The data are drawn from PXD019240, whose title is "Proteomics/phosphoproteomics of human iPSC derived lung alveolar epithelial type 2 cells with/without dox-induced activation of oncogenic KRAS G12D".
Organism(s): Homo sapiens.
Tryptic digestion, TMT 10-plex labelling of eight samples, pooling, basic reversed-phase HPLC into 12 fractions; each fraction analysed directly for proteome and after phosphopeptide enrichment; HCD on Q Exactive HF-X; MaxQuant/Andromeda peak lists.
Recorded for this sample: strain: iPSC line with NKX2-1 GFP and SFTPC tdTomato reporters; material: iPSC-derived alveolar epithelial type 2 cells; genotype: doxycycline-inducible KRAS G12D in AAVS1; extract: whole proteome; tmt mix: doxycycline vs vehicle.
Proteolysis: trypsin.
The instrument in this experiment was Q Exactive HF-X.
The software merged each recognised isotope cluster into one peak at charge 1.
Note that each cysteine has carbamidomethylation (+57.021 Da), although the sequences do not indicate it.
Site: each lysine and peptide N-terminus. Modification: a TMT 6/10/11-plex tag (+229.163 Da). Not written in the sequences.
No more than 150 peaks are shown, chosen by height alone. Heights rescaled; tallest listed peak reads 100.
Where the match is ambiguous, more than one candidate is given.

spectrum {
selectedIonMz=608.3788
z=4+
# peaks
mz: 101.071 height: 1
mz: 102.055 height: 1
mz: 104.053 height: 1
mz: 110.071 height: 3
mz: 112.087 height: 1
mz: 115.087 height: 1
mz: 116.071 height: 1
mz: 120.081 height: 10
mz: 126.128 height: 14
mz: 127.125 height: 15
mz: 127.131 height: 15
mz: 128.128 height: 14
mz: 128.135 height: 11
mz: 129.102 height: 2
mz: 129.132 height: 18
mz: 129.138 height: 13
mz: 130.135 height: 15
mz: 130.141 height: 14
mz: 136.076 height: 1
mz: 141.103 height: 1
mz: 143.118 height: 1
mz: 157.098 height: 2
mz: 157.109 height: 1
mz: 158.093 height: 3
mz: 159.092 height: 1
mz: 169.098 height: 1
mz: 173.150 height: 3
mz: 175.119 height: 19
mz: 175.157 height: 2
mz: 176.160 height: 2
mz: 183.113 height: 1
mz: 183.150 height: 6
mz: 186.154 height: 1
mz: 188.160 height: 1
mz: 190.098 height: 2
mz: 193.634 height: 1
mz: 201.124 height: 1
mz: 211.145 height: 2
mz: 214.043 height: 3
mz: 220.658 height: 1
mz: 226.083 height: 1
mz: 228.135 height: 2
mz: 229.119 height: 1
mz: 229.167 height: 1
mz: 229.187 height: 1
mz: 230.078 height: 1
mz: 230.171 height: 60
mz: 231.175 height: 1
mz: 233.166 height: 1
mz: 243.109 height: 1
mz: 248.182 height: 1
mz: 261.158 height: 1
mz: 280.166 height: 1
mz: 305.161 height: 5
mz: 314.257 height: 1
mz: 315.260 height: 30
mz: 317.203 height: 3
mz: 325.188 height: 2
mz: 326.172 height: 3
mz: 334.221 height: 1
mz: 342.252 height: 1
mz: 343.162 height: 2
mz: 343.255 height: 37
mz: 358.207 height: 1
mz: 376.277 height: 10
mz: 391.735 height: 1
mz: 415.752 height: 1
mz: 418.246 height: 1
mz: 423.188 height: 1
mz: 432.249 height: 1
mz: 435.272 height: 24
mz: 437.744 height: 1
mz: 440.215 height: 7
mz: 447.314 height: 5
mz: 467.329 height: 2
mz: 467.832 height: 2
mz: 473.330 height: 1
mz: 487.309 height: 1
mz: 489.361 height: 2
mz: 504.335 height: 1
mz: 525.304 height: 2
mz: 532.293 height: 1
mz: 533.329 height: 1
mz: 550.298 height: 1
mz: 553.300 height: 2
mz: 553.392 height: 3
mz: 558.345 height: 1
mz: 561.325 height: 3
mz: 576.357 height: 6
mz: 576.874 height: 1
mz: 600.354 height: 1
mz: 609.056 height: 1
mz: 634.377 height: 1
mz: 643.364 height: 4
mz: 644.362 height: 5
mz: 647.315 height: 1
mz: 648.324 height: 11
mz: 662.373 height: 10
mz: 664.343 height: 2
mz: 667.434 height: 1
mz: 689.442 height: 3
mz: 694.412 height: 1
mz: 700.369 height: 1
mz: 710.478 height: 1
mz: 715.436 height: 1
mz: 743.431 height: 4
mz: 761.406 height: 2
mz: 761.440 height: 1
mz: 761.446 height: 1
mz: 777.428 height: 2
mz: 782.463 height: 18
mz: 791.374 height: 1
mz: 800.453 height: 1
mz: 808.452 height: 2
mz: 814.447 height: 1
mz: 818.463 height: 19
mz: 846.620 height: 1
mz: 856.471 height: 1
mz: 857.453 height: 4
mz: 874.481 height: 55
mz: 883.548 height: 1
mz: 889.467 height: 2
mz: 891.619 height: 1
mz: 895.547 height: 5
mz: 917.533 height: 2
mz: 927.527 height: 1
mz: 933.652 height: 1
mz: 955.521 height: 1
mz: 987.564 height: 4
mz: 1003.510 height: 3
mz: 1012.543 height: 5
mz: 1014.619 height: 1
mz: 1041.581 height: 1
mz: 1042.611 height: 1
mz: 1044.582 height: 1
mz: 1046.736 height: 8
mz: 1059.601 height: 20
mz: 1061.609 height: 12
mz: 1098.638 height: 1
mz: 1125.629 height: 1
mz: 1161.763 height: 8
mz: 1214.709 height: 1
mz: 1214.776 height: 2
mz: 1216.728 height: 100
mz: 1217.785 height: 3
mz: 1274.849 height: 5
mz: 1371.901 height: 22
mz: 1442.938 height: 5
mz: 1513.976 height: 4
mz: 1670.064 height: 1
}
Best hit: SPFTVGVAAPLDLSKIK, very high, 99%
Modifications: only the fixed ones; Formula: C105[13C]12H195N22[15N]3O29; Calculated mass: 2429.4866 Da; Precursor error: -0.2 ppm; Bond coverage: 15 of 16; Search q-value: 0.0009; Organism: Homo sapiens; Observed mass: 2429.486 Da
Marked peaks: 230.17 (tag ion), 1371.90 (y8), 1059.60 (b9), 818.46 (b6), 129.13 (reporter), 127.13 (reporter), 130.14 (reporter), 127.13 (reporter), 126.13 (reporter), 128.13 (reporter), 130.14 (reporter), 129.14 (reporter), 128.14 (reporter), 662.37 (b4), 120.08 (immonium F), 376.28 (y1), 1161.76 (y6), 1046.74 (y5), 1442.94 (y9), 644.36 (b4-H2O), 1274.85 (y7), 1513.98 (y10), 743.43 (b5-H2O), 561.33 (b3), 317.20 (b1), 326.17 (internal-PLD), 489.36 (y2), 228.14 (internal-GVA), 467.83 (y4 2+ isotope), 917.53 (b7), 467.33 (y4 2+), 846.62 (y3), 800.45 (b6-H2O), 761.44 (b5), 634.38 (a4), 883.55 (internal-PLDLSK), 231.18 (tag ion isotope), 533.33 (a3), 933.65 (y4), 1670.06 (y12)